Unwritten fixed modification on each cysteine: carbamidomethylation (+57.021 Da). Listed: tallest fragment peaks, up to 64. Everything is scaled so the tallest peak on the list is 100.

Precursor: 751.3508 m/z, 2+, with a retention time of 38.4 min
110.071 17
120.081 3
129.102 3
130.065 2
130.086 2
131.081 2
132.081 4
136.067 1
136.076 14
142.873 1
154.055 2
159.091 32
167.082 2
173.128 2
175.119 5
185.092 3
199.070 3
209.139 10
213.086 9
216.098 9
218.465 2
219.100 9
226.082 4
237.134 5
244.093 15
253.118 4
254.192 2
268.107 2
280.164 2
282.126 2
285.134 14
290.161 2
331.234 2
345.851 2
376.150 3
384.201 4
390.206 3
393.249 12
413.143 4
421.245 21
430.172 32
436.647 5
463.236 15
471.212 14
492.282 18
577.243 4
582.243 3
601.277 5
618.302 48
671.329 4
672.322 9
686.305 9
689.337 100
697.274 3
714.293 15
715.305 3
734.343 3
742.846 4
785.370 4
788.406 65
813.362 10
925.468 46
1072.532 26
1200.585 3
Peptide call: NEWFHVAPMNTR
Probability correct: 99%
Modifications: none | Formula: C67H96N20O18S | Theoretical neutral mass: 1500.6932 Da | Precursor error: -4.1 ppm | Cleavages seen: 8 of 11 | Protein match: Kelch-like protein 2 (KLHL2, O95198) | Position in protein: 425-436 | Protein's organism: Homo sapiens | Stretches of unproven order: N1-E2, P8-M9, N10-T11
What each peak is: 175.12 is y1+ +R, 390.21 is y3+ +NT, 618.30 is y5+ +PM, 689.34 is y6+ +A, 788.41 is y7+ +V, 925.47 is y8+ +H, 463.24 is y8++, 1072.53 is y9+ +F, 244.09 is b2+ +NE, 430.17 is b3+ +W, 577.24 is b4+ +F, 714.29 is b5+ +H, 813.36 is b6+ +V, 601.28 is y5-NH3+, 671.33 is y6-H2O+, 226.08 is b2-H2O+, 413.14 is b3-NH3+, 697.27 is b5-NH3+, 216.10 is a2+, 686.31 is a5+, 785.37 is a6+, 742.85 is p-NH3++, 209.14 is int HV-CO, 237.13 is int HV, 285.13 is int FH, 384.20 is int FHV, 471.21 is int WFH, 110.07 is Imm-H, 120.08 is Imm-F, 159.09 is Imm-W

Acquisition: Sample species: Homo sapiens. How were the ions fragmented? By HCD.